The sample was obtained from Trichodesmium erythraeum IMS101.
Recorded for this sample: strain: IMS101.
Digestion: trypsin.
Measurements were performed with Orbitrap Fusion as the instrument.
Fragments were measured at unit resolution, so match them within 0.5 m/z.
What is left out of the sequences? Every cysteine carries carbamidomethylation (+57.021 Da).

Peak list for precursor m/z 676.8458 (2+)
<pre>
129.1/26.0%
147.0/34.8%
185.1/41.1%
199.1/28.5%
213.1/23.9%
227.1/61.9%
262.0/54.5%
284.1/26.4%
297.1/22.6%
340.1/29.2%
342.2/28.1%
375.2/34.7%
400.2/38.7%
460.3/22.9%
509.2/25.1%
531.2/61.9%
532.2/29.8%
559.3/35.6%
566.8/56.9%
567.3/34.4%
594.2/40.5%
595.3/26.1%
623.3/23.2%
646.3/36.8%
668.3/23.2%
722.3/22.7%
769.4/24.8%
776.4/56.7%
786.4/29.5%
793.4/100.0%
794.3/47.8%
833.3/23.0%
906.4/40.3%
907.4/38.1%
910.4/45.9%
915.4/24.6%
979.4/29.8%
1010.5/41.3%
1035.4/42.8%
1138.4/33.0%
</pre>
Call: YGPEIFDAANKK (confidence 99%)
Modified residues: none
Error: -0.1 ppm
Intensity explained: 32%
Cleavages seen: 8 of 11
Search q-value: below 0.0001
Observed mass: 1351.677 Da
Order not fixed by the main ion series: Y1-G2, A9-K11
Fragment annotation:
- y1, 147.0
- y4, 460.3
- y9-H2O²⁺, 509.2
- y5, 531.2
- y10²⁺, 566.8
- y6, 646.3
- y7, 793.4
- y7 isotope, 794.3
- y8, 906.4
- y9, 1035.4